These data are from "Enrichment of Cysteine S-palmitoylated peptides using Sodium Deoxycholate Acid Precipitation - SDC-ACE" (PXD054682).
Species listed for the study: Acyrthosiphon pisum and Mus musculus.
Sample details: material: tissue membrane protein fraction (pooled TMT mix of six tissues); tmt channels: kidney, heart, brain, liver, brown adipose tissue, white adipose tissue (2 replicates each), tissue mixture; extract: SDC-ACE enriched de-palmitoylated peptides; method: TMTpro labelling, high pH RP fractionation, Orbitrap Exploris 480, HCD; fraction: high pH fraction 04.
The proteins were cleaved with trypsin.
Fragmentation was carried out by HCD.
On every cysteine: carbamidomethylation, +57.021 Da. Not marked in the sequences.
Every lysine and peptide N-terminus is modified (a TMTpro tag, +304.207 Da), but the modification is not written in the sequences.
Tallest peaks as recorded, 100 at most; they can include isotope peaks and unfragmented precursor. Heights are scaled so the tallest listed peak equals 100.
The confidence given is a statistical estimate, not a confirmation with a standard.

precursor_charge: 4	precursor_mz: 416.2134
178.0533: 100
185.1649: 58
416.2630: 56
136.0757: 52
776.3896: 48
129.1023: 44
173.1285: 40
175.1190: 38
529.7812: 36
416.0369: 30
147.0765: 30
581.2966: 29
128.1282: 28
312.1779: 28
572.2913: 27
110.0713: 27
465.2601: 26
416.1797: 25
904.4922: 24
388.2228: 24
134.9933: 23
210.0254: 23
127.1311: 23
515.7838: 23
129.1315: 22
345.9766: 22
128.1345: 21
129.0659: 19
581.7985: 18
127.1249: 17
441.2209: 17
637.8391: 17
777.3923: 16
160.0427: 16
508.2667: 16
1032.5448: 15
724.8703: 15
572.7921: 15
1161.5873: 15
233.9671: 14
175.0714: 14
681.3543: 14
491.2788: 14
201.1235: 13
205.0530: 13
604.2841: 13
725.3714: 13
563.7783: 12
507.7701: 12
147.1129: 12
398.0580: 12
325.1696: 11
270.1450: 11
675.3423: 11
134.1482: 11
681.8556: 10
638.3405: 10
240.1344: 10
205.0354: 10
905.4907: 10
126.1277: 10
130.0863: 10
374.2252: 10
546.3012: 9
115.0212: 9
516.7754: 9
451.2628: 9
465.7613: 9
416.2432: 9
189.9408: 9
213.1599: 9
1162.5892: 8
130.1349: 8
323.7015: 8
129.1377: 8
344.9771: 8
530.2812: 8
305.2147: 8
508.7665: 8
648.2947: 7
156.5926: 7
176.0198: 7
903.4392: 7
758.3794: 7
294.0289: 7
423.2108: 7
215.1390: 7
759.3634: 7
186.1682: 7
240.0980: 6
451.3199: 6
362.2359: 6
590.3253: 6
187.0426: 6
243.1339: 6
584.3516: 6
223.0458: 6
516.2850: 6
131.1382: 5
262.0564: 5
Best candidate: GQREPGEYEHR (confidence 0.99)
PTMs: only the fixed ones
Theoretical neutral mass: 1660.8242 Da
Mass error: +0.2 ppm
Intensity explained: 28%
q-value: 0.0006
From protein: Cell surface glycoprotein MUC18 (Mcam, Q8R2Y2)
Residues: 83-93
Species: Mus musculus
Measured neutral mass: 1660.824 Da
Ions assigned:
  110.0713 immonium H
  126.1277 tag reporter
  127.1249 tag reporter
  127.1311 tag reporter
  128.1282 tag reporter
  128.1345 tag reporter
  129.1315 tag reporter
  129.1377 tag reporter
  130.1349 tag reporter
  131.1382 tag reporter
  134.1482 tag reporter
  136.0757 immonium Y
  156.5926 y2 2+
  175.1190 y1
  305.2147 whole tag
  312.1779 y2
  323.7015 b3 2+
  362.2359 b1
  388.2228 b4 2+
  423.2108 y3-H2O
  441.2209 y3
  465.2601 b6 2+
  465.7613 b6 2+ 13C
  529.7812 b7 2+
  530.2812 b7 2+ 13C
  604.2841 y4